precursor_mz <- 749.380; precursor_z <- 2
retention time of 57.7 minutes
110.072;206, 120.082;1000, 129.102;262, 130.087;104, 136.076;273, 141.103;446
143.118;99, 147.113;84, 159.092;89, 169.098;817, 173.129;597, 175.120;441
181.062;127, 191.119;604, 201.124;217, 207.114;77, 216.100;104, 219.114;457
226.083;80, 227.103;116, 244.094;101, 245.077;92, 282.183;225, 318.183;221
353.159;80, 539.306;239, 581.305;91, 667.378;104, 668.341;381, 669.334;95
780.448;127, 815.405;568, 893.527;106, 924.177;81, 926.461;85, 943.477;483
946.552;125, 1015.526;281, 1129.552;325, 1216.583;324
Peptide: PALSWQFSSYVGR (confidence 0.99)
PTMs: none
Molecular formula: C70H100N18O19
Calculated mass: 1496.7412 Da
Share of listed intensity explained: 61%
Bond coverage: 8 of 12
From protein: Signal transducer and activator of transcription 2 (STAT2, P52630)
Residues: 498-510
Measured neutral mass: 1496.745 Da
Fragment matches: 120.082 imm(F) | 136.076 imm(Y) | 141.103 a2+ | 159.092 imm(W) | 169.098 b2+ | 173.129 internal-LS-CO | 175.120 y1+ | 201.124 internal-LS | 282.183 b3+ | 581.305 y5+ | 668.341 y6+ | 815.405 y7+ | 943.477 y8+ | 1129.552 y9+ | 1216.583 y10+

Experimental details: Organism(s): Homo sapiens. Spectra were acquired by HCD fragmentation.